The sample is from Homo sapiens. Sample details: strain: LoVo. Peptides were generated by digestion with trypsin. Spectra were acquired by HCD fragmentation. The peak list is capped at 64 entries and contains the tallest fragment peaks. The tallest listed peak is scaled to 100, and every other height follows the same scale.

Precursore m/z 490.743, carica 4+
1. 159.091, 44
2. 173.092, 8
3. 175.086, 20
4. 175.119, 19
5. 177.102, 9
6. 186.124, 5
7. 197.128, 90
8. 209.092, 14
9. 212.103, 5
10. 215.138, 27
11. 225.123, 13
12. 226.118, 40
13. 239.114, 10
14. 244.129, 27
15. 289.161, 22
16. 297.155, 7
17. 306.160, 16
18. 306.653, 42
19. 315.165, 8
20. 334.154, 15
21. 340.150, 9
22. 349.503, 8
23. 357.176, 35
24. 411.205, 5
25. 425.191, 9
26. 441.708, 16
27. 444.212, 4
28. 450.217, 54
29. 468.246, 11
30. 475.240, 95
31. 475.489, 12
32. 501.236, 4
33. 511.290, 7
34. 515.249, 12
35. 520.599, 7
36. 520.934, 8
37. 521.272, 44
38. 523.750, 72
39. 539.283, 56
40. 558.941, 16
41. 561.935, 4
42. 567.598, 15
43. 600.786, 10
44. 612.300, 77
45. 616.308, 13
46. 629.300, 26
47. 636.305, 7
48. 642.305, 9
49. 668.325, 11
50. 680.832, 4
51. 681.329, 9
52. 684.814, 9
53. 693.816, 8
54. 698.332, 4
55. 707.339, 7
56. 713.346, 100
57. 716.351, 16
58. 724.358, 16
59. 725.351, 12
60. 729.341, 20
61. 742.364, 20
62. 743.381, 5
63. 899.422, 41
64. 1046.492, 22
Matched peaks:
175.119  y1
289.161  y2
475.240  y3
612.300  y4
306.653  y4++
713.346  y5
357.176  y5++
899.422  y6
450.217  y6++
1046.492  y7
523.750  y7++
349.503  y7+++
616.308  y9++
411.205  y9+++
680.832  y10++
716.351  y11++
520.599  y12+++
558.941  y13+++
729.341  b6
441.708  y6-NH3++
707.339  y11-H2O++
186.124  GK internal
239.114  TH internal
244.129  DK internal
306.160  FW-CO internal
315.165  DKA internal
334.154  FW internal
425.191  WTH internal
444.212  DKAE internal
159.091  immonium W
520.934  y12+++ isotope
What it could be:
1) (carb)-EIDKAEGKFWTHWNR, probability 0.99
PTMs: carbamylation on the N-terminus; Molecular formula: C89H126N26O25; Backbone bonds with an ion: 12 of 14; From protein: Splicing factor 3A subunit 2 (SF3A2, Q15428); Protein's organism: Homo sapiens; Observed mass: 1958.943 Da